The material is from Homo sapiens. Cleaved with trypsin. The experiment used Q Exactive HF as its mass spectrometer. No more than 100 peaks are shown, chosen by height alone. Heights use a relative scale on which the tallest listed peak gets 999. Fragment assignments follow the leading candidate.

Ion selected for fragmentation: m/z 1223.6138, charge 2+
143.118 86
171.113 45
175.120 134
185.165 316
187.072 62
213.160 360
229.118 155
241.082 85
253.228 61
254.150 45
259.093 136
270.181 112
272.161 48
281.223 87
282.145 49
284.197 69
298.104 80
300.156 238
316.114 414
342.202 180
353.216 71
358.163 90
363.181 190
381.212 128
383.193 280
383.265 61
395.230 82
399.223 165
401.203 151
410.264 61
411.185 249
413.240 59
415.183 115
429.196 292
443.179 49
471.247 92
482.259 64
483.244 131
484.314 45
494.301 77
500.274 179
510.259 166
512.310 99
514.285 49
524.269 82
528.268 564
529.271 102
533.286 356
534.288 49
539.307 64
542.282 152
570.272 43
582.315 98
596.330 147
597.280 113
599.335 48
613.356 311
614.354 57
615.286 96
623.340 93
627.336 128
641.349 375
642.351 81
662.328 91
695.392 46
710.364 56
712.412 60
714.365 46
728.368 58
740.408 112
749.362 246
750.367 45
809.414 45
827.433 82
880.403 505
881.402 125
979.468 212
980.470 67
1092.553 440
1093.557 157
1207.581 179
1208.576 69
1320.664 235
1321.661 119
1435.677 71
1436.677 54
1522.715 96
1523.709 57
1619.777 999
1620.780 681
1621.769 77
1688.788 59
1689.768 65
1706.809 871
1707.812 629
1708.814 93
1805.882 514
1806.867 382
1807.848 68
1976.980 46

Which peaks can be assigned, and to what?
1619.777 -> y15 | 1706.809 -> y16 | 1620.780 -> y15 iso1 | 1707.812 -> y16 iso1 | 528.268 -> b5 | 1805.882 -> y17 | 880.403 -> y8 | 1092.553 -> y10 | 316.114 -> internal-EEG | 641.349 -> b6 | 213.160 -> b2 | 533.286 -> y5 | 185.165 -> a2 | 613.356 -> a6 | 429.196 -> internal-EEGI | 749.362 -> y7 | 300.156 -> internal-EGI | 1320.664 -> y12 | 979.468 -> y9 | 363.181 -> y3 | 342.202 -> b3 | 500.274 -> a5 | 1207.581 -> y11 | 510.259 -> b5-H2O | 399.223 -> internal-EGIV | 1093.557 -> y10 iso1 | 229.118 -> internal-VE | 259.093 -> internal-EE | 175.120 -> y1 | 881.402 -> y8 iso1 | 1321.661 -> y12 iso1 | 415.183 -> internal-VEEG | 740.408 -> b7 | 270.181 -> internal-GIV | 529.271 -> b5 iso1 | 1522.715 -> y14 | 623.340 -> b6-H2O | 1708.814 -> y16 iso2 | 471.247 -> b4 | 662.328 -> y6 | 358.163 -> internal-VEE | 143.118 -> internal-GI-CO | 241.082 -> internal-EE-H2O | 642.351 -> b6 iso1 | 298.104 -> internal-EEG-H2O | 1435.677 -> y13 | 1208.576 -> y11 iso1 | 980.470 -> y9 iso1 | 1689.768 -> y16-NH3 | 187.072 -> internal-EG | 1688.788 -> y16-H2O | 1523.709 -> y14 iso1 | 614.354 -> a6 iso1 | 1436.677 -> y13 iso1 | 282.145 -> internal-EGI-H2O | 534.288 -> y5 iso1 | 171.113 -> internal-GI | 750.367 -> y7 iso1

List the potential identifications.
LVEEGIVSPSDLDLVMSEGLGMR
Chance of being right: 99%

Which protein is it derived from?
Lambda-crystallin homolog (CRYL1, Q9Y2S2), residues 209 to 231.